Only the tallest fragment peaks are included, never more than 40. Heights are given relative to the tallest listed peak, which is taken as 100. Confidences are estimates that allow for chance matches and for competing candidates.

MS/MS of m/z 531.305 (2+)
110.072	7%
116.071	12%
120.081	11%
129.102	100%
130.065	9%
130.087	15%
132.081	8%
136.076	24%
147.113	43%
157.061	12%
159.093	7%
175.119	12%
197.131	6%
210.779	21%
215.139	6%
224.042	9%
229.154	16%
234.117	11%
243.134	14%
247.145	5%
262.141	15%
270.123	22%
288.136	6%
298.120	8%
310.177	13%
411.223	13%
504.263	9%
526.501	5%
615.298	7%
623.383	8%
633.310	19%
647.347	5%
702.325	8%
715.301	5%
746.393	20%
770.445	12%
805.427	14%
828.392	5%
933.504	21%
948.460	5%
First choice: KYFLVTYK, probability 0.99
Elemental formula: C54H80N10O12
Explained intensity: 46%
Bond coverage: 6 of 7
From protein: Tyrosine--tRNA ligase 1 (tyrS1, P22326)
Residues: 415-422
Neutral mass: 1060.595 Da
Order not fixed by the main ion series: L4-V5
Annotation: {"120.081": "immonium F", "129.102": "y1-H2O", "130.087": "y1-NH3", "136.076": "immonium Y", "147.113": "y1", "310.177": "y2", "411.223": "y3", "623.383": "y5", "770.445": "y6", "933.504": "y7"}

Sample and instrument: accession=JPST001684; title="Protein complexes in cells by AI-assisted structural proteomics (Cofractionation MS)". Sample source (organism): Bacillus subtilis subsp. subtilis str. 168. Sample conditions: strain: 168. The proteins underwent trypsin digestion. Acquisition was done on Q Exactive.